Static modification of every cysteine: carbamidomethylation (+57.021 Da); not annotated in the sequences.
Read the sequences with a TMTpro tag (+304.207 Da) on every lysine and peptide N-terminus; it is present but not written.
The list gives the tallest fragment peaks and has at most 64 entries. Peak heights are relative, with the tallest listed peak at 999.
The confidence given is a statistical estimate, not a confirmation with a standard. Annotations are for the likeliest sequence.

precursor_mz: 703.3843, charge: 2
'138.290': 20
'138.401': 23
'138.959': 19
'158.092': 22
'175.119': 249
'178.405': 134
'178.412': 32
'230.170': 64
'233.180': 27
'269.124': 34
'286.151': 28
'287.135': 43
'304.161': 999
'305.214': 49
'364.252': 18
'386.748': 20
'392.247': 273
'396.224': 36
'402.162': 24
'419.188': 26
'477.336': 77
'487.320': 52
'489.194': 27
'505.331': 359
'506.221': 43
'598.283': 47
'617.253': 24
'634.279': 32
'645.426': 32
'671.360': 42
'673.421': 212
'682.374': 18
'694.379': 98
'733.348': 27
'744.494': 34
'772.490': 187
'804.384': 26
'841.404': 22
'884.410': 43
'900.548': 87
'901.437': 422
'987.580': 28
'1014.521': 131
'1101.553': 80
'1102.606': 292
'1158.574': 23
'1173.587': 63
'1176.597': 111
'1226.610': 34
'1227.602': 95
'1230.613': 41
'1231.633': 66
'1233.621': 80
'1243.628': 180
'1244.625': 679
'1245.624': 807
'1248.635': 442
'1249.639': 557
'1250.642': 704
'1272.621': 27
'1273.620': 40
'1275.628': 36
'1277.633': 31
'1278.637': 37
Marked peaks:
158.092: y1-NH3
175.119: y1
286.151: y2-H2O
287.135: y2-NH3
304.161: y2
305.214: cleaved tag
364.252: a1
392.247: b1
396.224: PAVQ internal
402.162: y3-NH3
419.188: y3
477.336: a2
487.320: b2-H2O
489.194: y4-NH3
505.331: b2
506.221: y4
598.283: PAVQSD internal
617.253: y5-NH3
634.279: y5
645.426: a4
673.421: b4
694.379: p-H2O++
733.348: y6
744.494: a5
772.490: b5
804.384: y7
884.410: y8-NH3
900.548: b6
901.437: y8
987.580: b7
1014.521: y9
1102.606: b8
Shortlist:
- SLPAVQSDER (99%)
Molecular formula: C53[13C]7H101N15[15N]2O21; Calculated mass: 1404.7533 Da; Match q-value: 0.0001; Organism: Homo sapiens

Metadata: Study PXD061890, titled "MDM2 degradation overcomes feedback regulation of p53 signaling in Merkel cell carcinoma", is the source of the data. Source organism: Homo sapiens. The protein sample was treated with trypsin for digestion. Instrument = Orbitrap Fusion Lumos; fragmentation = HCD.